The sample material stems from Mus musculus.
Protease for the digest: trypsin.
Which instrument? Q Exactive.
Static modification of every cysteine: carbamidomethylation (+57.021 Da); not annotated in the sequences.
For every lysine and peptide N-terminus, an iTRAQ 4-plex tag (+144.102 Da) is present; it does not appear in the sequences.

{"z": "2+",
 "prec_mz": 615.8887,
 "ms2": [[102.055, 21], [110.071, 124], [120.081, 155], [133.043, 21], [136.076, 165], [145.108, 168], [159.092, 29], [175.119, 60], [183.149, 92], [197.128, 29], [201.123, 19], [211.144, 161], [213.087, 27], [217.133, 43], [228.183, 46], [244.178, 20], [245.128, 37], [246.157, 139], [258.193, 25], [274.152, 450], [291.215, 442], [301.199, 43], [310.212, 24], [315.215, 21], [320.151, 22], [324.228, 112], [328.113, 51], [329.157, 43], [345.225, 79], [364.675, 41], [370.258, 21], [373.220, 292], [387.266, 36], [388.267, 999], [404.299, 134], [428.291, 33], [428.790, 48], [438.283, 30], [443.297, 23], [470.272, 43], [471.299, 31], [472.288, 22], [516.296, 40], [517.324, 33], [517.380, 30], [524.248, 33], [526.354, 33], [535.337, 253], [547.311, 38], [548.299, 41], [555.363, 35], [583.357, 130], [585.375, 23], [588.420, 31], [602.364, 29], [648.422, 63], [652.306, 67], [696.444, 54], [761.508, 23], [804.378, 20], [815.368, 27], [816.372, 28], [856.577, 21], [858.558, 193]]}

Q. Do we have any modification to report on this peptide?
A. No, none.

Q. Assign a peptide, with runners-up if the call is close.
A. EVPLIFPK
ID confidence: secure
Lower-ranked matches: nothing close

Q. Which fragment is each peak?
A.
291.22: y1
388.27: y2
535.34: y3
648.42: y4
761.51: y5
858.56: y6
274.15: b1
373.22: b2
470.27: b3
583.36: b4
696.44: b5
370.26: y2-H2O
517.32: y3-H2O
246.16: a1
345.23: a2
555.36: a4
183.15: int. PL-CO
197.13: int. VP
211.14: int. PL
217.13: int. FP-CO
245.13: int. FP
310.21: int. VPL
324.23: int. PLI
471.30: int. PLIF
102.06: immonium E
120.08: immonium F
145.11: intact tag